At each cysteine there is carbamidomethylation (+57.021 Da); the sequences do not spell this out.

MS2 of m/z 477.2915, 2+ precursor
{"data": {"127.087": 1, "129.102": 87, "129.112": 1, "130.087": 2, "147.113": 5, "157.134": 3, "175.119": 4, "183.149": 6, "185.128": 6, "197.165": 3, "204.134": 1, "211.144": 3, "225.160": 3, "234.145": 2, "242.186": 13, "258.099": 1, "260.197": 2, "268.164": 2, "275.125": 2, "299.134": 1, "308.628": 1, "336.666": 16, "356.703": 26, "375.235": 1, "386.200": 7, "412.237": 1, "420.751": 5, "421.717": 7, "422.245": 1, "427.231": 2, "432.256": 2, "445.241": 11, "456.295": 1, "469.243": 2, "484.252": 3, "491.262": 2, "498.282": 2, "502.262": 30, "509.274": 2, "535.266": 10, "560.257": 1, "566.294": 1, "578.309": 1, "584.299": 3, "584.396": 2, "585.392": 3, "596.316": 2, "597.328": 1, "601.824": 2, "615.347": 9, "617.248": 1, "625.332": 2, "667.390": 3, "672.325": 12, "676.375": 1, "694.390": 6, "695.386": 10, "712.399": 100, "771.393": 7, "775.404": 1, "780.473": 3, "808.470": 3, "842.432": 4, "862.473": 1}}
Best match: LKPLGPGSGK
Assignment confidence: very strong, 99%
Modified residues: none
Molecular formula: C43H76N12O12
Error: -2.2 ppm
From protein: Cytochrome P450 4B1 (Cyp4b1, Q64462)
Taxon: Mus musculus
Observed mass: 952.568 Da
Order taken from the database: P6-S8
Fragment matches:
- 129.102: y1-H2O
- 130.087: y1-NH3
- 147.113: y1
- 183.149: PL-CO internal
- 204.134: y2
- 211.144: PL internal
- 225.160: b2-NH3
- 242.186: b2
- 268.164: PLG internal
- 299.134: GPGS internal
- 356.703: y8^2
- 412.237: y9-NH3^2
- 420.751: y9^2
- 427.231: y5-H2O
- 445.241: y5
- 484.252: y6-H2O
- 502.262: y6
- 509.274: PLGPGS internal
- 615.347: y7
- 694.390: y8-H2O
- 712.399: y8

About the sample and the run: The sample is from Mus musculus. Recorded for this sample: material: kidney; time: adult; extract: 80S ribosome (monosome) proteins. Protease for the digest: trypsin. The measurements used Orbitrap Fusion Lumos as the mass spectrometer and HCD for fragmentation.